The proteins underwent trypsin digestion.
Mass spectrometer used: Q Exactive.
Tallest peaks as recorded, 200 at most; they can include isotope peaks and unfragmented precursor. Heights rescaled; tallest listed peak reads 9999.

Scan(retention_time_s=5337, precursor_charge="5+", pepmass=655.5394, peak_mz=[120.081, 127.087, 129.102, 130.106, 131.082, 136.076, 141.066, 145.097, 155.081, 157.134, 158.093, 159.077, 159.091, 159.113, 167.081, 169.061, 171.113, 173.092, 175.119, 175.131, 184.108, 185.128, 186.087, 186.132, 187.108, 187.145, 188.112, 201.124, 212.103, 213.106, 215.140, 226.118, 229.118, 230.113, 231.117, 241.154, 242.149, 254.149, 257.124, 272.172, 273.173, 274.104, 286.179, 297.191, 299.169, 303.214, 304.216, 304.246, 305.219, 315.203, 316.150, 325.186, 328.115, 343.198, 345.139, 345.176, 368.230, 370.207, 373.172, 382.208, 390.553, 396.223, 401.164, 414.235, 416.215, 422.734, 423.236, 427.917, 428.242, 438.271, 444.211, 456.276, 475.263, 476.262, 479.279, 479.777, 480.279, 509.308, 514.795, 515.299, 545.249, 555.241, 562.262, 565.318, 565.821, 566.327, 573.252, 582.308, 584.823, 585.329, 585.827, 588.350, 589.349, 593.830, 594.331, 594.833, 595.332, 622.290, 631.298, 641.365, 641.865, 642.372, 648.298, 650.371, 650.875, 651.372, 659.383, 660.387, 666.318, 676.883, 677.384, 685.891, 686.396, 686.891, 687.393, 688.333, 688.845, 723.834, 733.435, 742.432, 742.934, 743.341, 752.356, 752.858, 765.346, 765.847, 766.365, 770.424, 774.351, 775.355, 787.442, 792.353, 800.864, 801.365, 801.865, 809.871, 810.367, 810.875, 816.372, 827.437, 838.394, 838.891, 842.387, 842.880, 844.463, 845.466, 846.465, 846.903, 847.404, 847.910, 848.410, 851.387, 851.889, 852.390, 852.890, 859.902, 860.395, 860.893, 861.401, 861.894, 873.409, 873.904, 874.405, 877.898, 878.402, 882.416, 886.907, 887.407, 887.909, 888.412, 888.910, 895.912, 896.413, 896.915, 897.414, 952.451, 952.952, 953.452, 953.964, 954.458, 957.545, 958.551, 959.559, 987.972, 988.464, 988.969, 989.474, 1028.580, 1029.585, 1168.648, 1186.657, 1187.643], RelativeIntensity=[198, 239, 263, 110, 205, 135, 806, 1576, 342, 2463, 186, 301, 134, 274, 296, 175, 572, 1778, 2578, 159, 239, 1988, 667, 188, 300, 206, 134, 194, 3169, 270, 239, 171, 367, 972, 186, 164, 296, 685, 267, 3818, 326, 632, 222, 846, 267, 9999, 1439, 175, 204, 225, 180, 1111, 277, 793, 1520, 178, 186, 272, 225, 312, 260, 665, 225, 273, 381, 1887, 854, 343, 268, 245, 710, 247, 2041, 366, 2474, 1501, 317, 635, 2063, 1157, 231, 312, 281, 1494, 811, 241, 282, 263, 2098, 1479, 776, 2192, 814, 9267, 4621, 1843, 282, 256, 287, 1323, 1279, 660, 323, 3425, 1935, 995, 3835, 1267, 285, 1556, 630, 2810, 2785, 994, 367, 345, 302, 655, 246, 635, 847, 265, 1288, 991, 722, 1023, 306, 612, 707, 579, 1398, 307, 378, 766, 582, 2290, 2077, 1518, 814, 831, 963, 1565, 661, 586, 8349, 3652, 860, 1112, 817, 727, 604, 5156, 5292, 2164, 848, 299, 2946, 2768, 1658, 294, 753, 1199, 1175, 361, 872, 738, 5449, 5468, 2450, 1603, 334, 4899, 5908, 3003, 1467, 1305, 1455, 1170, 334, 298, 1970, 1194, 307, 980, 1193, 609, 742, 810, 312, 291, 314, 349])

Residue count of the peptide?
The peptide is 32 residues long.

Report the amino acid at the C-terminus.
Arginine, i.e. R.

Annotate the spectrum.
TG-CO internal: 131.082
TG-H2O internal: 141.066
a2: 145.097
b2-H2O: 155.081
AI-CO internal: 157.134
y1-NH3: 158.093
TG internal: 159.077
y4+++: 159.091
LG internal: 171.113
b2: 173.092
y1: 175.119
AI internal: 185.128
GQ internal: 186.087
AI internal isotope: 186.132
TI-CO internal: 187.145
VE-CO internal: 201.124
b3-H2O: 212.103
b3-H2O isotope: 213.106
TI internal: 215.140
VE internal: 229.118
b3: 230.113
b3 isotope: 231.117
ALG internal: 242.149
GQA internal: 257.124
TGD internal: 274.104
TAI internal: 286.179
LGQ internal: 299.169
y2: 303.214
y2 isotope: 304.216
y2 2nd isotope: 305.219
ALGT internal: 343.198
b4: 345.139
ALGQ internal: 370.207
TGDV internal: 373.172
y12+++: 396.223
GDVE internal: 401.164
LGDK internal: 414.235
a5: 416.215
y8++: 422.734
y8++ isotope: 423.236
b5: 444.211
y4: 475.263
y4 isotope: 476.262
y9++: 479.279
y9++ isotope: 479.777
y9++ 2nd isotope: 480.279
y10++: 514.795
y10++ isotope: 515.299
a6: 545.249
b6-H2O: 555.241
y11++: 565.318
y11++ isotope: 565.821
y11++ 2nd isotope: 566.327
b6: 573.252
y12-H2O++: 584.823
y12-H2O++ isotope: 585.329
y12-H2O++ 2nd isotope: 585.827
y5: 588.350
y5 isotope: 589.349
y12++: 593.830
y12++ isotope: 594.331
y12++ 2nd isotope: 594.833
y12++ 3rd isotope: 595.332
b12-H2O++: 622.290
b12++: 631.298
y13++: 650.371
y13++ isotope: 650.875
y13++ 2nd isotope: 651.372
y6: 659.383
y6 isotope: 660.387
y14-H2O++: 676.883
y14-H2O++ isotope: 677.384
y14++: 685.891
y14++ isotope: 686.396
y14++ 2nd isotope: 686.891
y14++ 3rd isotope: 687.393
y15-H2O++: 733.435
y15++: 742.432
y15++ isotope: 742.934
b14++: 752.356
b14++ isotope: 752.858
y7: 787.442
b15-H2O++: 800.864
b15++: 809.871
b15++ isotope: 810.367
b15++ 2nd isotope: 810.875
y8-NH3: 827.437
y8: 844.463
y8 isotope: 845.466
y8 2nd isotope: 846.465
b16-H2O++: 851.387
b16-H2O++ isotope: 851.889
b16-H2O++ 2nd isotope: 852.390
b16-H2O++ 3rd isotope: 852.890
b16++: 860.395
b16++ isotope: 860.893
b16++ 2nd isotope: 861.401
b16++ 3rd isotope: 861.894
b17-H2O++: 886.907
b17-H2O++ isotope: 887.407
b17-H2O++ 2nd isotope: 887.909
b17-H2O++ 3rd isotope: 888.412
b17++: 895.912
b17++ isotope: 896.413
b17++ 2nd isotope: 896.915
b17++ 3rd isotope: 897.414
b18++: 952.451
b18++ isotope: 952.952
b18++ 2nd isotope: 953.452
b18++ 3rd isotope: 953.964
y9: 957.545
y9 isotope: 958.551
y9 2nd isotope: 959.559
b19++: 987.972
b19++ isotope: 988.464
b19++ 2nd isotope: 988.969
b19++ 3rd isotope: 989.474
y10: 1028.580
y10 isotope: 1029.585
y12-H2O: 1168.648
y12: 1186.657
y12 isotope: 1187.643

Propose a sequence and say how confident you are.
ATGDVEIEAHHTIEDTAIALGTALGQALGDKR
Confidence in the match: 99%
Alternative assignments: none in contention

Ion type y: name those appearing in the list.
y1, y2, y4, y5, y6, y7, y8, y9, y10, y11, y12, y13, y14 and y15.

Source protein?
Imidazoleglycerol-phosphate dehydratase (hisB, P9WML9), residues 64 to 95.

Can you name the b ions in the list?
b2, b3, b4, b5, b6, b12, b14, b15, b16, b17, b18 and b19.